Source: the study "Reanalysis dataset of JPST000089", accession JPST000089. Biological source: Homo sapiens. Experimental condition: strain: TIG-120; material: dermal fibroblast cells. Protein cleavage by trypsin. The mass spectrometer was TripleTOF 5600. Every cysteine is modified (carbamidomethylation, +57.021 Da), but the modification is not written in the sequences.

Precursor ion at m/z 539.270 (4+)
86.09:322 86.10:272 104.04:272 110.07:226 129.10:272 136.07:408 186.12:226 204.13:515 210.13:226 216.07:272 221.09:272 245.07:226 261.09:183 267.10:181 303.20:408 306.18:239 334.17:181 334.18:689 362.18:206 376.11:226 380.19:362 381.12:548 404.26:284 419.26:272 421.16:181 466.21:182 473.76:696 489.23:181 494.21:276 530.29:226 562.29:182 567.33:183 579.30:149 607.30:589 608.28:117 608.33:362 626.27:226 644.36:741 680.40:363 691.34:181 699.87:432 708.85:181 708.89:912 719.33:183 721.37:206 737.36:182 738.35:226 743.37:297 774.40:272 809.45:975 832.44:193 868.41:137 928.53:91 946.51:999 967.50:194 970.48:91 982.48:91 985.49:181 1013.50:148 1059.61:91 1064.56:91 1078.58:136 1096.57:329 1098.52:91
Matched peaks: y(3) at 303.20 | y(4) at 404.26 | y(5) at 567.33 | y(6) at 680.40 | y(7) at 809.45 | y(8) at 946.51 | y(8)²⁺ at 473.76 | y(9) at 1059.61 | y(9)²⁺ at 530.29 | y(11)²⁺ at 644.36 | y(12)²⁺ at 708.89 | y(13)²⁺ at 774.40 | y(16)²⁺ at 967.50 | b(3) at 334.18 | b(5) at 607.30 | b(6) at 738.35 | y(12)-H2O²⁺ at 699.87 | a(3) at 306.18 | a(5) at 579.30 | internal-IHE at 380.19 | immonium L/I at 86.10
Proposed peptide: YGIICMEDLIHEIYTVGK
How sure: 0.99
Other candidates: none found
Modified residues: only the fixed ones; Chemical formula: C97H152N22O29S2; Calculated mass: 2153.0537 Da; Intensity explained: 49%; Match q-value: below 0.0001; Measured neutral mass: 2153.051 Da; Order not shown by the fragments: Y1-G2, I4-C5, D8-L9, V16-K18